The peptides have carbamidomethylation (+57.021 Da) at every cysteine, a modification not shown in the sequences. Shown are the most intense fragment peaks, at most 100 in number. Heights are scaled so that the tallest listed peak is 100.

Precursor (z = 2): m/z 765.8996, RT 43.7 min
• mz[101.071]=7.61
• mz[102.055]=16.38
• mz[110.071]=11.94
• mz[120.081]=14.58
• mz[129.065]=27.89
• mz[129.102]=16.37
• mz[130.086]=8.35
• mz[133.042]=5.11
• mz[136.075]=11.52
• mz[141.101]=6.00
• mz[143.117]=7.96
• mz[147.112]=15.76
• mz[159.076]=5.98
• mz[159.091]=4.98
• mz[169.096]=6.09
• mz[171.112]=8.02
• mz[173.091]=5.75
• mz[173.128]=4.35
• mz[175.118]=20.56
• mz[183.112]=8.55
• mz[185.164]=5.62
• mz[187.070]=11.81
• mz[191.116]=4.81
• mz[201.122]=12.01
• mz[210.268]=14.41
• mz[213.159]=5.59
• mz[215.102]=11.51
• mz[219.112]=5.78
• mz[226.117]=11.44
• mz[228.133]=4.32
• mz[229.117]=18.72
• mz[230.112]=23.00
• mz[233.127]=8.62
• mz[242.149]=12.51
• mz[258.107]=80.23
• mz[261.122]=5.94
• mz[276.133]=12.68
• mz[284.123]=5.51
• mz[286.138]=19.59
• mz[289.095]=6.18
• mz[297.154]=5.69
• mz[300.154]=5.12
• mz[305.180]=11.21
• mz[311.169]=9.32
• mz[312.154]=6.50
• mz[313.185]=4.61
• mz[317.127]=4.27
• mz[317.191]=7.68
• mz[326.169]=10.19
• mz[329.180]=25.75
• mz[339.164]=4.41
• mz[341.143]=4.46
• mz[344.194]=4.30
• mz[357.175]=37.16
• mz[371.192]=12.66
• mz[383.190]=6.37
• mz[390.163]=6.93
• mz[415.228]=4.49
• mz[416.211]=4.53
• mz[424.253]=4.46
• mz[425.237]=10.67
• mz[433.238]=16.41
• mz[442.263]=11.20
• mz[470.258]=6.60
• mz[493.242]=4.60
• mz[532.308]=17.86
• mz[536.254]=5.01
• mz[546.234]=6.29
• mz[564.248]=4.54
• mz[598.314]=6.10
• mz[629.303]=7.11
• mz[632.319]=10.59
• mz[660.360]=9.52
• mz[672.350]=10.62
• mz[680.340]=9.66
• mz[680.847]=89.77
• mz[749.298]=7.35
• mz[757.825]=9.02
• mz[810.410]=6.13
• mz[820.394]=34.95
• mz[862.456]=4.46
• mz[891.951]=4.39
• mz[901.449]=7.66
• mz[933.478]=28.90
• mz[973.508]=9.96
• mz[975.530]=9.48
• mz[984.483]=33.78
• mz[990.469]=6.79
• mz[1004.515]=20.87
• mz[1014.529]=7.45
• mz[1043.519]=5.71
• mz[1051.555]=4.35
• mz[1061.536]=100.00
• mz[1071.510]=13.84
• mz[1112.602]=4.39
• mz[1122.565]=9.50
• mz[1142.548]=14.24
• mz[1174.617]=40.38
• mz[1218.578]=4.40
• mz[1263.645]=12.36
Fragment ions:
mz,ion
147.112,y1 +K
305.180,y3 +GT
433.238,y4 +Q
532.308,y5 +V
660.360,y6 +Q
820.394,y7 +C
933.478,y8 +L
1004.515,y9 +A
1061.536,y10 +G
1174.617,y11 +L
129.065,b2 +AG
258.107,b3 +E
357.175,b4 +V
470.258,b5 +L
598.314,b7 +GA
129.102,y1-H2O
130.086,y1-NH3
415.228,y4-H2O
416.211,y4-NH3
1043.519,y10-H2O
339.164,b4-H2O
101.071,a2
230.112,a3
329.180,a4
442.263,a5
242.149,internal-LGA
286.138,internal-GEV
102.055,immonium E
133.042,immonium C(cam)
Match: AGEVLGALCQVQGTK
Confidence: confident, 99%
PTMs: only the fixed ones
Chemical formula: C64H111N19O22S
Precursor mass error: -1.7 ppm
Explained intensity: 48%
Backbone bonds with an ion: 12 of 14
Protein: Uncharacterized protein LOC116295668 (LOC116295668, A0A6P8HVQ5)
Measured neutral mass: 1529.785 Da
Termini: one end was not made by the enzyme
Order not fixed by the main ion series: A1-G2, G13-T14

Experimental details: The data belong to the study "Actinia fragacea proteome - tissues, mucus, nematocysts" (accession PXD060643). Biological source: Actinia fragacea. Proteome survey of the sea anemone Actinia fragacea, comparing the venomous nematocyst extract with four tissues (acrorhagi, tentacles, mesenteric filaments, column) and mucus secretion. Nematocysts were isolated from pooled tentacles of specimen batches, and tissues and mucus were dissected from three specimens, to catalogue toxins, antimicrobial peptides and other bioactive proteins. The sample: extract: SDT buffer protein extract, trypsin digest. Peptides were generated by digestion with trypsin. Instrument | Q Exactive HF.